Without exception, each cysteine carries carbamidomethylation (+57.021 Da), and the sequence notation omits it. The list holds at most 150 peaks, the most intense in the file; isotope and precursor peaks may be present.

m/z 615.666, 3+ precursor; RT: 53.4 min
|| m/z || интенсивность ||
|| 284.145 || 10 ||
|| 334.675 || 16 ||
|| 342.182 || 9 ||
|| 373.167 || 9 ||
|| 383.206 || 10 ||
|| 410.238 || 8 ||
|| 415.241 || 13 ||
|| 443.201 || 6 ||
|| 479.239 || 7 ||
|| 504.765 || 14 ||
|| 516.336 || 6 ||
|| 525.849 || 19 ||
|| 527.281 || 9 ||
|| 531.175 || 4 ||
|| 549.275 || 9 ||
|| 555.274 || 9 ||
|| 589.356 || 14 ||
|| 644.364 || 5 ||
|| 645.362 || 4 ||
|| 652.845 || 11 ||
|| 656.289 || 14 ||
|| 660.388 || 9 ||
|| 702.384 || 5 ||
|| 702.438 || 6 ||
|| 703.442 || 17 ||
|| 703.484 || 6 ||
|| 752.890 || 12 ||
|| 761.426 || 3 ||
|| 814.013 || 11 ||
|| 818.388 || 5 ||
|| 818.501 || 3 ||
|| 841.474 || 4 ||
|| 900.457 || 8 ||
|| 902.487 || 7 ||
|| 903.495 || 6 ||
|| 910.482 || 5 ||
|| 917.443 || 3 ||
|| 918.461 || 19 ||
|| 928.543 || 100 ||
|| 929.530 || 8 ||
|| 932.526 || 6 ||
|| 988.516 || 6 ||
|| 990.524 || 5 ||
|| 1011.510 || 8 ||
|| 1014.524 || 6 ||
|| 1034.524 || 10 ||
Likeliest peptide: VKSETVSADPEIVELTK - highly likely
Calculated mass: 1843.9779 Da; Explained intensity: 30%; Cleavages seen: 5 of 16; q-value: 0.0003
Peak identities: 527.281 b5-H2O, 589.356 y5, 644.364 b6, 645.362 b6 isotope, 702.438 y6, 917.443 b9, 928.543 y8, 1014.524 b10

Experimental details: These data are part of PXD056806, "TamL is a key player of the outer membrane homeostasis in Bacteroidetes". Species sampled: Flavobacterium johnsoniae. Proteins were digested with trypsin. The mass spectrometer was timsTOF Pro.